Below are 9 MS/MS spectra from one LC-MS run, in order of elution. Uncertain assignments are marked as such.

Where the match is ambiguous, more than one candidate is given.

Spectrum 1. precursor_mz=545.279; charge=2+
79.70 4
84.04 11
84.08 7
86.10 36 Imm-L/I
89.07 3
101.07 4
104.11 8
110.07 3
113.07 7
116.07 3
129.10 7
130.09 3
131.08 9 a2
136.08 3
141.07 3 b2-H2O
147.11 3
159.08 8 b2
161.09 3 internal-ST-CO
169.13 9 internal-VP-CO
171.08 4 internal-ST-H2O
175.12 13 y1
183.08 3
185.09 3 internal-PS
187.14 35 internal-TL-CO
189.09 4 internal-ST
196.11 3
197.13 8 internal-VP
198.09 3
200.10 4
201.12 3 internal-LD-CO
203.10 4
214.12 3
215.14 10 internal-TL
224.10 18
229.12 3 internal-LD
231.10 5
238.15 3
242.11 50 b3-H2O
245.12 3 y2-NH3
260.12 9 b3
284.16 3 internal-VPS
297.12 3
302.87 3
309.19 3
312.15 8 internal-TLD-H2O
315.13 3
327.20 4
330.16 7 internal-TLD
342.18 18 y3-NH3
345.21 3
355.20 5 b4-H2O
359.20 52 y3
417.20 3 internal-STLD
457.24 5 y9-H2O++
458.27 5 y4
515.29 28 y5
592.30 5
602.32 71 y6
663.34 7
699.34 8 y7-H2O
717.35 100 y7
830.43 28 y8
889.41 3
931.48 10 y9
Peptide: ASTLDSGVPSR - leaning

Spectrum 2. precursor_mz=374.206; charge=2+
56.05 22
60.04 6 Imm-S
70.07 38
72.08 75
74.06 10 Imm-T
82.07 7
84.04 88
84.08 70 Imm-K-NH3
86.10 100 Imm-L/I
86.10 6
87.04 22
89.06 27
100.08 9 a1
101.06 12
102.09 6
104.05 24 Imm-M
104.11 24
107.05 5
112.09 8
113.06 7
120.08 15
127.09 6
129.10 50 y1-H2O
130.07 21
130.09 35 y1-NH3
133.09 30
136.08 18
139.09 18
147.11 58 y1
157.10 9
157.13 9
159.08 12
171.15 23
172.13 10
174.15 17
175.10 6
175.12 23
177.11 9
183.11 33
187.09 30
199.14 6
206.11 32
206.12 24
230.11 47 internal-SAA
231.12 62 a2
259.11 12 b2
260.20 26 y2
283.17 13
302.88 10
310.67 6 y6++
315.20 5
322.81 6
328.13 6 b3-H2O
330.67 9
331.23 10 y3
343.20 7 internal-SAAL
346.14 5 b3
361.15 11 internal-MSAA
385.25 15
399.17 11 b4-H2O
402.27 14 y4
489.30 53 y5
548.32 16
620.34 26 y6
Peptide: [Delta:H(2)C(2)]-TMSAALK - fairly confident
Backbone bonds with an ion: 6 of 6
Protein: Lipoamide acyltransferase component of branched-chain alpha-keto acid dehydrogenase complex, mitochondrial (Dbt, P53395)
Organism: Mus musculus

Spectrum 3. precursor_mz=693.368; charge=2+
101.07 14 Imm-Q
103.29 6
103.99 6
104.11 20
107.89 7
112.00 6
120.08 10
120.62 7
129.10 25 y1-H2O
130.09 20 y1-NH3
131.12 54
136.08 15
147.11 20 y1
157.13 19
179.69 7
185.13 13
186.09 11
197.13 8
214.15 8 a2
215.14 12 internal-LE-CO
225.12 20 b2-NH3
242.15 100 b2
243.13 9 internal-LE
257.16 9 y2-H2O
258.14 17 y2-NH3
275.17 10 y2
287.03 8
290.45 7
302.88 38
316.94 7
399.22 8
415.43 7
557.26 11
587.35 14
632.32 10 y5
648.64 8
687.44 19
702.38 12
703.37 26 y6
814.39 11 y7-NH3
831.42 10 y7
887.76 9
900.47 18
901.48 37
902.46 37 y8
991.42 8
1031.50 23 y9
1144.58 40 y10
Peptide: LQLEAQAQ[Deamidated]EVQK - fairly confident
Formula: C59H100N16O22
Backbone bonds with an ion: 8 of 11
Protein: Small ribosomal subunit protein mS26 (Mrps26, Q80ZS3)
Organism: Mus musculus

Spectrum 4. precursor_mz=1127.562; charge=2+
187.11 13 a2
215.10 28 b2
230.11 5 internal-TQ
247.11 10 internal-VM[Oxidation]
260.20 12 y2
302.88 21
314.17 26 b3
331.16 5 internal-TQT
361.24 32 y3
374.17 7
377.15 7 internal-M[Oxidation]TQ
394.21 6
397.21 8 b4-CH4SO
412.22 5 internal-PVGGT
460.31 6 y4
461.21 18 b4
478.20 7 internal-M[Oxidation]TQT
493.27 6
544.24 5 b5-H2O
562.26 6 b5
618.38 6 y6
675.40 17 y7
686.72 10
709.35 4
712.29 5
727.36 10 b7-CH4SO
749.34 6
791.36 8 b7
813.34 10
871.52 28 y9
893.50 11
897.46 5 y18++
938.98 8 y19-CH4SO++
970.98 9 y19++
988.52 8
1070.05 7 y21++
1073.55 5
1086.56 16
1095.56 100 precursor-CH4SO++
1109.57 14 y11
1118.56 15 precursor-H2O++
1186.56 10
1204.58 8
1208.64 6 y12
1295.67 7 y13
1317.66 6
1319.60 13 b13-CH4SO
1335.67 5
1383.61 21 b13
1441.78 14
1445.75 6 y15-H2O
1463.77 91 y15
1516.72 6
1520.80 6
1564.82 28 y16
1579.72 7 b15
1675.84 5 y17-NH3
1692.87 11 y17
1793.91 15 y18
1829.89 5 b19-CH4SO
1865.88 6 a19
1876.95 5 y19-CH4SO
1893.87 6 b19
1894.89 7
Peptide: DVVM[Oxidation]TQTPASVSEPVGGTVTIK with a sodium ion in place of a proton (+21.982 Da); the site is not settled - fairly confident

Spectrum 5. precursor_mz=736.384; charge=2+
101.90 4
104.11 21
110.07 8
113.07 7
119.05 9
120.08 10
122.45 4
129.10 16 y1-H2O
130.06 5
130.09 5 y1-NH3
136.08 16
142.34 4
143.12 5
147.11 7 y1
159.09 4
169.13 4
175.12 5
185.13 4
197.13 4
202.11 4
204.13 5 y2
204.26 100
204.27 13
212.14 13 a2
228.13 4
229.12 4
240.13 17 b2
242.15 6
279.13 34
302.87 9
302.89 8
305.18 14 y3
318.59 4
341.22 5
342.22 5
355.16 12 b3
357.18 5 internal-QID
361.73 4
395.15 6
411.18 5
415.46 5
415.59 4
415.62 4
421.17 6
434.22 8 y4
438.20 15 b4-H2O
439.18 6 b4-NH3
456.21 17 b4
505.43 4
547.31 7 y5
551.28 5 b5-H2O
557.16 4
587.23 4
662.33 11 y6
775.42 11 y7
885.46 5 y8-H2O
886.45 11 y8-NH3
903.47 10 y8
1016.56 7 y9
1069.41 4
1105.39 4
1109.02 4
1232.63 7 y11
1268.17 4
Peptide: [Delta:H(2)C(2)]-VNDTIQIDLETGK - fairly confident
Backbone bonds with an ion: 11 of 12
Protein: Small ribosomal subunit protein eS4 (Rps4x, P62702)
Organism: Mus musculus

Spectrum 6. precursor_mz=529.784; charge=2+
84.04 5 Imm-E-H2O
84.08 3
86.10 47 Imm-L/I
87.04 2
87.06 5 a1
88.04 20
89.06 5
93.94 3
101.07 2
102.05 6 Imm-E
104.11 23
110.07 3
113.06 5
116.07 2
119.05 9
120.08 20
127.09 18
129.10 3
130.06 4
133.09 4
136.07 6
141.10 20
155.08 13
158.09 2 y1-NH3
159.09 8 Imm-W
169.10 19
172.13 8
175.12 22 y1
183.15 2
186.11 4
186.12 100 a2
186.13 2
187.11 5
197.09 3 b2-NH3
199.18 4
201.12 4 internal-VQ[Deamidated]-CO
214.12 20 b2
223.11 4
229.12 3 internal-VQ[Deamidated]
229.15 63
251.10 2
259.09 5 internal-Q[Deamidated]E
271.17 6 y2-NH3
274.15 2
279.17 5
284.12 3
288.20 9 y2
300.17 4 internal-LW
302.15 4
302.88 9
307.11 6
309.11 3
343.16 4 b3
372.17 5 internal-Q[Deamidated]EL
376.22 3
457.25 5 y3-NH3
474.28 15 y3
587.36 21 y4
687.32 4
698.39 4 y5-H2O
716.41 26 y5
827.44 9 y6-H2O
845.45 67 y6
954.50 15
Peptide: NVQ[Deamidated]ELWLR - confident
Formula: C48H75N13O14
Backbone bonds with an ion: 6 of 7
Protein: Enoyl-CoA delta isomerase 1, mitochondrial (Eci1, P42125)
Organism: Mus musculus

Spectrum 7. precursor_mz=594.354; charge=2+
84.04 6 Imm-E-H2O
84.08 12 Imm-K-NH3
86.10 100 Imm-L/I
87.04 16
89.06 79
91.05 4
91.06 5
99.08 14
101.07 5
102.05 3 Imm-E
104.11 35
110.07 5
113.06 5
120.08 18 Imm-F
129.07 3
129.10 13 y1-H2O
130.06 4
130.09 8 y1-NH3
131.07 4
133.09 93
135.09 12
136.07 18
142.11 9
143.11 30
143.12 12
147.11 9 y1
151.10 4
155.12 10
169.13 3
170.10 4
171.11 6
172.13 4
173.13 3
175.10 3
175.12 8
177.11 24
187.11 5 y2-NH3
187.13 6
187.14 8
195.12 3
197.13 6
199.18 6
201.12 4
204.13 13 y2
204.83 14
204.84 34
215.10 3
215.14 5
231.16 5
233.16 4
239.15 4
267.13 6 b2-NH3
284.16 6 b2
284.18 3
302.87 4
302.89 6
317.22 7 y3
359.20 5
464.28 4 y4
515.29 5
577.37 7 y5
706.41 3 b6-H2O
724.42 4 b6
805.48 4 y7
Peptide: [Delta:H(2)C(2)]-EKVDLLFLGK - leaning

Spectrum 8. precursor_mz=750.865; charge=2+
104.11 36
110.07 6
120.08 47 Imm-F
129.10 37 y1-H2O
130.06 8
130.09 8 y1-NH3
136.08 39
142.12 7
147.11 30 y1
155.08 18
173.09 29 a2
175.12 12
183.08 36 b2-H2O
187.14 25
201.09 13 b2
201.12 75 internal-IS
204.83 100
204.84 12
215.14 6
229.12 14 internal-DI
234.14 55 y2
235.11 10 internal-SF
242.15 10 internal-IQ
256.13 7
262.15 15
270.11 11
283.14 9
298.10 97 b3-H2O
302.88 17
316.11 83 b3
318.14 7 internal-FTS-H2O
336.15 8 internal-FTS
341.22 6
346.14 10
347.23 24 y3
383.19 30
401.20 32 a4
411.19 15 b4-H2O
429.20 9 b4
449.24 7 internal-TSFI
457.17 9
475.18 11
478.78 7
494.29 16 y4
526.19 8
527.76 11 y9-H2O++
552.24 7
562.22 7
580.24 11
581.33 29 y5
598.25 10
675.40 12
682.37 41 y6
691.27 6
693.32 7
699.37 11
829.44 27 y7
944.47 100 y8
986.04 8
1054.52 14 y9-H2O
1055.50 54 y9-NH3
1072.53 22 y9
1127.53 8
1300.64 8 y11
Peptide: EADIQN[Deamidated]FTSFISK - confident
Formula: C67H101N15O24
Backbone bonds with an ion: 11 of 12
Protein: Enoyl-CoA delta isomerase 1, mitochondrial (Eci1, P42125)
Organism: Mus musculus

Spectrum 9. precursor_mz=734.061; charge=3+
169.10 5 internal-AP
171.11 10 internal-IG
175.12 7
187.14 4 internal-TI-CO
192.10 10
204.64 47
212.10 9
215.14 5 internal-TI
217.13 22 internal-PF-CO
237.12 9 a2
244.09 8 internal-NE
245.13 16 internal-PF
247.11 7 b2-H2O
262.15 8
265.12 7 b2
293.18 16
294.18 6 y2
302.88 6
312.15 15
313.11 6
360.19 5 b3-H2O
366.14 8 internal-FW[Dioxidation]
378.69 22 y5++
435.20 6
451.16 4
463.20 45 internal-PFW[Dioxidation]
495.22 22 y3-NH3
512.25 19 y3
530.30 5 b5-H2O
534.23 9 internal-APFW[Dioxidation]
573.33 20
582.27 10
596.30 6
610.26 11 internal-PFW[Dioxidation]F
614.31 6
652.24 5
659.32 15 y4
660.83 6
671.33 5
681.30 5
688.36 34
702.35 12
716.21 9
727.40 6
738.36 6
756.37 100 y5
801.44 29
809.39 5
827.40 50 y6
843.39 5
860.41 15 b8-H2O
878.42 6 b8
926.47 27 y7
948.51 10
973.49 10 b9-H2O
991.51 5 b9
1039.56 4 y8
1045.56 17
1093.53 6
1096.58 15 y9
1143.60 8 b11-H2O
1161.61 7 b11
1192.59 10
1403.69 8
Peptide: YTIGLNESLLGIVAPFW[Dioxidation]FK - fairly confident
Formula: C107H158N22O28
Backbone bonds with an ion: 11 of 18
Protein: Enoyl-CoA delta isomerase 1, mitochondrial (Eci1, P42125)
Organism: Mus musculus

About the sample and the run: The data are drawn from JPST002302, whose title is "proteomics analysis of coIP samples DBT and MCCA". The sample originates from Mus musculus. Recorded for this sample: treatment: anti-DBT antibody pull-down. Digestion enzyme: trypsin. MS2 spectra: HCD, acquired on Q Exactive.